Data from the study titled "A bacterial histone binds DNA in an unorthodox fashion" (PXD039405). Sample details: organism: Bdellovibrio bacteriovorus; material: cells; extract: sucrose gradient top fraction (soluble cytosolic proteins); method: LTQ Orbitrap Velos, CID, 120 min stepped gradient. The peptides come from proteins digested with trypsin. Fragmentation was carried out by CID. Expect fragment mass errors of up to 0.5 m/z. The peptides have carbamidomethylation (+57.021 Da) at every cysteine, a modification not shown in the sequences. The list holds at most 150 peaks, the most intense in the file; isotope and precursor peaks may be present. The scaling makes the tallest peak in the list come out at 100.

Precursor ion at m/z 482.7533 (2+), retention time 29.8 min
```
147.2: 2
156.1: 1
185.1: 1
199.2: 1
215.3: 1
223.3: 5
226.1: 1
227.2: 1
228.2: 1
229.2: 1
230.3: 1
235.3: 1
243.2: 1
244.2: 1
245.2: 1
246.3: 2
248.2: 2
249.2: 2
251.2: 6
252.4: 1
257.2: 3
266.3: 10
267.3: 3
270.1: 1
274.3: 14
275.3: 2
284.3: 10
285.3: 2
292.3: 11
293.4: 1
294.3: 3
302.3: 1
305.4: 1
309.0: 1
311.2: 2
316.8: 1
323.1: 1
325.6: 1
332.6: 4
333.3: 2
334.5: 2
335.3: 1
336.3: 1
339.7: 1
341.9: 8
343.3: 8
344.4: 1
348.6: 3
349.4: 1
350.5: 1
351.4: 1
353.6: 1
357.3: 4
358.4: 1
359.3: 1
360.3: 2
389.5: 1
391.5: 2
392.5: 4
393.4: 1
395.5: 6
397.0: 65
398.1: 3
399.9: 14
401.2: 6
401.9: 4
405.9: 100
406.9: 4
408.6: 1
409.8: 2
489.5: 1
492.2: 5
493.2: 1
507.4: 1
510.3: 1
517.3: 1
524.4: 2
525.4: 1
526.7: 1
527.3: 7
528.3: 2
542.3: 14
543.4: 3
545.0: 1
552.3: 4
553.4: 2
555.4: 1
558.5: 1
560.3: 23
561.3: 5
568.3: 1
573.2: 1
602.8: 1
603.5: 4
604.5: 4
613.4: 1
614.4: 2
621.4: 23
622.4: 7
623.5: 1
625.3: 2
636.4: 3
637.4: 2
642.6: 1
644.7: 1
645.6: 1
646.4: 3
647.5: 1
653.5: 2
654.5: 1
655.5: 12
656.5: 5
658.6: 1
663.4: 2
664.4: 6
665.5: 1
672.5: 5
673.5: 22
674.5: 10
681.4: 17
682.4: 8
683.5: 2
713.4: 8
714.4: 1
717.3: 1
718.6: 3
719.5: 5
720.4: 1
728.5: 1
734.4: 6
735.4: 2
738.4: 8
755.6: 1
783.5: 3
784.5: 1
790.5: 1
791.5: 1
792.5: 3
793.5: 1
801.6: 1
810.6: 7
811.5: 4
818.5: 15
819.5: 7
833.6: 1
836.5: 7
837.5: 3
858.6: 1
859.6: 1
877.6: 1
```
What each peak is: 147.2 -> y_1, 266.3 -> y_2-H2O, 274.3 -> b_3-H2O, 284.3 -> y_2, 292.3 -> b_3, 397.0 -> y_6-H2O++, 405.9 -> y_6++, 524.4 -> a_5, 542.3 -> y_4-H2O, 552.3 -> b_5, 553.4 -> b_5 iso1, 560.3 -> y_4, 561.3 -> y_4 iso1, 655.5 -> y_5-H2O, 663.4 -> b_6-H2O, 673.5 -> y_5, 674.5 -> y_5 iso1, 681.4 -> b_6, 682.4 -> b_6 iso1, 792.5 -> y_6-H2O, 793.5 -> y_6-H2O iso1, 810.6 -> y_6, 811.5 -> y_6 iso1, 818.5 -> b_7, 819.5 -> b_7 iso1
Best hit: GPHIFEHK
Conf.: 99%
Other contenders: none found
Mods: none; Molecular formula: C45H65N13O11; Explained intensity: 54%; Bond coverage: 6 of 7; From protein: phosphatidylserine decarboxylase (B9G79_09780, A0A1Z3N8P4); Organism: Bdellovibrio bacteriovorus; Precursor neutral mass: 963.492 Da